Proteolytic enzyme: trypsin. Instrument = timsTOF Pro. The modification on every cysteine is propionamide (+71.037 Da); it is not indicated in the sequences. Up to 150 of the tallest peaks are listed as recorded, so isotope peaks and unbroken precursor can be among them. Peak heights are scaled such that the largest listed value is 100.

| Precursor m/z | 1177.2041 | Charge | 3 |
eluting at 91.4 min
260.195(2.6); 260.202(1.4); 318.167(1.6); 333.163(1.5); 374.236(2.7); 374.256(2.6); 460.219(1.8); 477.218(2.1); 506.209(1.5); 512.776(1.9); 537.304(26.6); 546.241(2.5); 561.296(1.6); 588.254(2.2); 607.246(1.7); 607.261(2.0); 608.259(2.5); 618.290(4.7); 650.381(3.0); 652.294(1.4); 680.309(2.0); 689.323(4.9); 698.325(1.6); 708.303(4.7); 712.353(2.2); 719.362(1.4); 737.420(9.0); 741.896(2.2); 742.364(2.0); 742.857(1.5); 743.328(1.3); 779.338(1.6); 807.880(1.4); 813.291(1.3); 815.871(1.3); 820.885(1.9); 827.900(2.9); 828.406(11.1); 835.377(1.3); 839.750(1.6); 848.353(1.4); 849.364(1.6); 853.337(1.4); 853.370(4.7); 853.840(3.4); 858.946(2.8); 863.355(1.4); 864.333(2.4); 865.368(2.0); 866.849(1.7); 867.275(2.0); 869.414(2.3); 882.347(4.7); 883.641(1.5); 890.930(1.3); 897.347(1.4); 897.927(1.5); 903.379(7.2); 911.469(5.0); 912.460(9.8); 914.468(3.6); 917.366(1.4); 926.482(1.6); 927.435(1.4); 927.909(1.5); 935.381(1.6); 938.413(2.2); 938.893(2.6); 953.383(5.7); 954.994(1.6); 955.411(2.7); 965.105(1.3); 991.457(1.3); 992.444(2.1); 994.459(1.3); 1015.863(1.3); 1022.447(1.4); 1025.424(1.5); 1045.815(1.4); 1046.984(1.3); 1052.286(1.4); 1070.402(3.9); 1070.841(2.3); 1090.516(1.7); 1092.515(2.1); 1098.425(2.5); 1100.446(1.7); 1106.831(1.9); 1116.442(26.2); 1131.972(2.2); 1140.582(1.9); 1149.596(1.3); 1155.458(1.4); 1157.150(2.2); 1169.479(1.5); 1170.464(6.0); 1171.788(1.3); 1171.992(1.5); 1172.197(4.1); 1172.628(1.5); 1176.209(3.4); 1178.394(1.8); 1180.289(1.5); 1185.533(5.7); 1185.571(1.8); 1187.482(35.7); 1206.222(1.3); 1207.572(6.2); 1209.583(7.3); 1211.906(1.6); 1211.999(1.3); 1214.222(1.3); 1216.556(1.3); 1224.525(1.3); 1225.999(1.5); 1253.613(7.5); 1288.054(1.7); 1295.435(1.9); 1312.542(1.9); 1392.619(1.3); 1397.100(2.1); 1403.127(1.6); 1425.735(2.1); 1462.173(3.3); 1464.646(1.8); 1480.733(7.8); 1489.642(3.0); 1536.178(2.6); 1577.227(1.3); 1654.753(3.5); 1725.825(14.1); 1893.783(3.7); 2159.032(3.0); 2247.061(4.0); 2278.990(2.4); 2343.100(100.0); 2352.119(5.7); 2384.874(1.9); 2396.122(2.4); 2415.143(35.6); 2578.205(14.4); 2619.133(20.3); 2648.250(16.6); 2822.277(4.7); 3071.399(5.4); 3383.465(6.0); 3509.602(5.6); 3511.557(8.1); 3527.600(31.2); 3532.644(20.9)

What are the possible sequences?
SSWVM[Oxidation]TCAYAPSGNYVACGGLDNICSIYNLK
Estimated probability: 0.99

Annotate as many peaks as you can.
y2 260.195; y3 374.236; b4 460.219; y8²⁺ 512.776; y4 537.304; y9-NH3²⁺ 561.296; b5 607.261; int PSGNYV 618.290; y5 650.381; a6 680.309; b6 708.303; y12²⁺ 712.353; y6 737.420; y14²⁺ 827.900; b7-H2O 864.333; b7 882.347; y7 911.469; b8-H2O 935.381; b8 953.383; b9-H2O 1098.425; b9 1116.442; b10-H2O 1169.479; b10 1187.482; y22²⁺ 1207.572; y10 1253.613; y25-NH3²⁺ 1403.127; y26²⁺ 1462.173; y13 1480.733; y15 1725.825; y19 2159.032; y21 2343.100; y22-H2O 2396.122; b24 2619.133; y24 2648.250; y25 2822.277; b30 3383.465

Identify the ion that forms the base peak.
The peak at m/z 2343.100 belongs to y21, i.e. the last 21 residues (PSGNYVACGGLDNICSIYNLK), charge 1+.

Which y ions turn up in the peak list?
y2, y3, y4, y5, y6, y7, y8, y10, y12, y13, y14, y15, y19, y21, y22, y24, y25 and y26.

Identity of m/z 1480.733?
Identity of m/z 1480.733: y13 - the last 13 residues (GGLDNICSIYNLK), charge 1+.